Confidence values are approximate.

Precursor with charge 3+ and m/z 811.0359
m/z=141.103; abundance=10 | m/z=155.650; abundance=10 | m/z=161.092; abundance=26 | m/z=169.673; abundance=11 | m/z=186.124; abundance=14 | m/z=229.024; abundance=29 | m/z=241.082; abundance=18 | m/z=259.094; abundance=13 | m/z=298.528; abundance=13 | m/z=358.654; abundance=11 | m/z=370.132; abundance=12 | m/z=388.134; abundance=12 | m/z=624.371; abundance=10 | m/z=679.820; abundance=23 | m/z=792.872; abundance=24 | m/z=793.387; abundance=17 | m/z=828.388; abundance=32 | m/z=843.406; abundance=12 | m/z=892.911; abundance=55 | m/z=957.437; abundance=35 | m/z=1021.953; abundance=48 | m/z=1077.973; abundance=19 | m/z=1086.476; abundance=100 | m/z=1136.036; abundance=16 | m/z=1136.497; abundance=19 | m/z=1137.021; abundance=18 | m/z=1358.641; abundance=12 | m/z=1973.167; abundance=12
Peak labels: 161.092 is y_2 +AA | 1358.641 is b_11 | 679.820 is b_11(2+) | 792.872 is b_13(2+) +PE | 828.388 is b_14(2+) +A | 892.911 is b_15(2+) +E | 957.437 is b_16(2+) +E | 1021.953 is b_17(2+) +E | 1086.476 is b_18(2+) +E | 241.082 is int(EE-H2O) | 259.094 is int(EE) | 388.134 is int(EEE)
Candidate: K[Carbamidomethyl]KEAAEEKEEEPEAEEEEVAA 40%; else [Carbamidomethyl]-KKEAAEEKEEEPEAEEEEVAA 35%
These differ only in where the modification sits.
Measured neutral mass: 2430.086 Da

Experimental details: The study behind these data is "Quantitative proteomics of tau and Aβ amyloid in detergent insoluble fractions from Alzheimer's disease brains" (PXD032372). Sample: Homo sapiens. Recorded for this sample: material: frontal cortex; clinical group: Alzheimer's disease. The proteins were cleaved with Lys-N. Note that the data were acquired on Orbitrap Eclipse with HCD fragmentation.